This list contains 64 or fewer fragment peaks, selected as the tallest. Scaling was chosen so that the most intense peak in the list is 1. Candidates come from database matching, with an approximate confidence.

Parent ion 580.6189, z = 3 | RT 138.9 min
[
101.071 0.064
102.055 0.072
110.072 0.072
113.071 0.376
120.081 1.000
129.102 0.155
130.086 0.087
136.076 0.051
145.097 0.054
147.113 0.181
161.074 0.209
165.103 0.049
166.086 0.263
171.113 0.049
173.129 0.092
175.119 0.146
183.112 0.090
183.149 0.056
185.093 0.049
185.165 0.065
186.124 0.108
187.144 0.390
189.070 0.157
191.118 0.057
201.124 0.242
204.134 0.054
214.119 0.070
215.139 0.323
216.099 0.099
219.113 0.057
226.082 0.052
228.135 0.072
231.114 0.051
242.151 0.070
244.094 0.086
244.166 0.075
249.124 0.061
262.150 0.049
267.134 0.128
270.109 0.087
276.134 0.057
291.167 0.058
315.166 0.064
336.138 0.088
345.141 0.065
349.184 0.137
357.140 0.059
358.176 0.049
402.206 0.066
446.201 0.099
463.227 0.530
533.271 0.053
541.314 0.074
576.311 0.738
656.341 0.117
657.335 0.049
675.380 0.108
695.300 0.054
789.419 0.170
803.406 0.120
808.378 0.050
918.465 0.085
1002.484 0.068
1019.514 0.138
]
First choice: GMFATNVTENVLNSSR (high)
PTMs: none
Formula: C72H118N22O26S
Monoisotopic mass: 1738.8308 Da
Mass error: +2.3 ppm
Matched intensity: 58%
Source protein: Glycerol-3-phosphate acyltransferase 1, mitochondrial (GPAM, Q9HCL2)
Position in protein: 123-138
Protein's organism: Homo sapiens
Precursor neutral mass: 1738.835 Da
Order not shown by the fragments: G1-M2, A4-V7
Matched peaks: 102.06: Imm-E | 120.08: Imm-F | 161.07: a2 | 173.13: internal VT-28 | 175.12: y1 | 183.11: internal VT-18 | 186.12: internal NV-28 | 189.07: b2 | 191.12: internal FA-28 | 201.12: internal VT | 214.12: internal NV | 216.10: internal TN | 219.11: internal FA | 226.08: internal EN-18 | 228.14: internal LN | 244.09: internal EN | 262.15: y2 | 315.17: internal TNV | 336.14: b3 | 345.14: internal TEN | 349.18: y3 | 446.20: y4-17 | 463.23: y4 | 576.31: y5 | 675.38: y6 | 789.42: y7 | 918.47: y8 | 1002.48: y9-17 | 1019.51: y9

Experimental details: Organism(s): Homo sapiens. Sample details: method: Q Exactive, LC-MS/MS. Proteins were cut into peptides with trypsin. Peptides were fragmented with HCD.